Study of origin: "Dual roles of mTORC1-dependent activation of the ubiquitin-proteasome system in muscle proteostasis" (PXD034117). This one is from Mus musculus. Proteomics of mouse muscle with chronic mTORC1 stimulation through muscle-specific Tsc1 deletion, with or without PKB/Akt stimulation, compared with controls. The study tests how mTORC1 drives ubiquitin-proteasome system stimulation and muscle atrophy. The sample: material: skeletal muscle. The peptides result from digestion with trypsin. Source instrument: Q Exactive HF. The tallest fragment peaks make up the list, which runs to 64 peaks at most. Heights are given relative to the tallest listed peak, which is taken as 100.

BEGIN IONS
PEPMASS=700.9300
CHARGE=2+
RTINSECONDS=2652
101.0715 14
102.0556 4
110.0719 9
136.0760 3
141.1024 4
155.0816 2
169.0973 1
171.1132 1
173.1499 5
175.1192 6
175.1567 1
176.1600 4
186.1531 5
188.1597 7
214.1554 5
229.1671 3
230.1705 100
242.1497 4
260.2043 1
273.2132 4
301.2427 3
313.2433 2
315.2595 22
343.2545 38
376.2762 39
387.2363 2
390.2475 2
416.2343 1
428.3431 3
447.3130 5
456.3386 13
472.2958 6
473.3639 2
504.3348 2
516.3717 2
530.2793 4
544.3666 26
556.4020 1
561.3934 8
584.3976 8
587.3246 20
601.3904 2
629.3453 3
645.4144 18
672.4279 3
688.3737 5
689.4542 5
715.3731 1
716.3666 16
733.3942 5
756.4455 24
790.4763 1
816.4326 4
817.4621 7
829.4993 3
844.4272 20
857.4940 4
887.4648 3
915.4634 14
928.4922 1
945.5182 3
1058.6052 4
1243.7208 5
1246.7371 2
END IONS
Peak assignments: {"376.2762": "y1", "447.3130": "y2", "544.3666": "y3", "645.4144": "y4", "817.4621": "y6", "945.5182": "y7", "1058.6052": "y8", "343.2545": "b1", "456.3386": "b2", "584.3976": "b3", "756.4455": "b5", "857.4940": "b6", "928.4922": "y7-NH3", "315.2595": "a1", "428.3431": "a2", "556.4020": "a3", "829.4993": "a6", "101.0715": "immonium Q", "230.1705": "whole tag"}
Candidate: (+229.16)-LLQGDTPAK(+229.16), 99%
Elemental formula: C57[13C]8H111N13[15N]2O18 | Theoretical neutral mass: 1399.8441 Da | Error: +1.0 ppm | Bonds covered: 7 of 8 | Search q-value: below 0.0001 | From protein: Periostin (Postn, Q62009) | Residues: 809-817 | Organism: Mus musculus | Observed mass: 1399.845 Da